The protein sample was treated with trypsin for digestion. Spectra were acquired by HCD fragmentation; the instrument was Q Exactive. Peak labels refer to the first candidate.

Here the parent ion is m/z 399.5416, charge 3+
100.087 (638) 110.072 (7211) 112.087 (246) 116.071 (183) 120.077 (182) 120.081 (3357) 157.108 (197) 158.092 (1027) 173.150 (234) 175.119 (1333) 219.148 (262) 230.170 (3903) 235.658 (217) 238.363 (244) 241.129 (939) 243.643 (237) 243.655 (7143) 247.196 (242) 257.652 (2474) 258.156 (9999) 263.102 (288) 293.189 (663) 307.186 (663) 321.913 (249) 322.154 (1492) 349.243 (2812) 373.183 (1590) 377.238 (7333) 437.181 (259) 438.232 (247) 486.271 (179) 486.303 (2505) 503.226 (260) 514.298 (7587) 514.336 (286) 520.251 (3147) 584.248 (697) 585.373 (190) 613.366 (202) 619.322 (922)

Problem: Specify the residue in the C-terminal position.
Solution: Arginine [R].

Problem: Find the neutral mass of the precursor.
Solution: (m/z − 1.00728) × 3 = 1195.603 Da.

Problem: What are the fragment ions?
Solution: y1+ +R 175.119, y2+ +M(+15.99) 322.154, y3+ +D 437.181, y4+ +F 584.248, b1+ +(+229.16)-F 377.238, b2+ +H 514.298, b2++ 257.652, b3+ +V 613.366, b3++ 307.186, b5++ +FD 438.232, y1-H2O+ 157.108, y1-NH3+ 158.092, y2-CH4SO+ 258.156, y3-CH4SO+ 373.183, y4-CH4SO+ 520.251, y5-CH4SO+ 619.322, a1+ 349.243, a2+ 486.303, a3+ 585.373, internal-FD 263.102, Imm-H 110.072, Imm-R-NH3 112.087, Imm-F 120.081, whole tag 230.170

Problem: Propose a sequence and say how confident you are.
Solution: (+229.16)-FHVFDM(+15.99)R
Certainty: very strong

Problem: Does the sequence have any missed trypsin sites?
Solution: None were missed.

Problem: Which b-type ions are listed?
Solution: b1, b2, b3 and b5.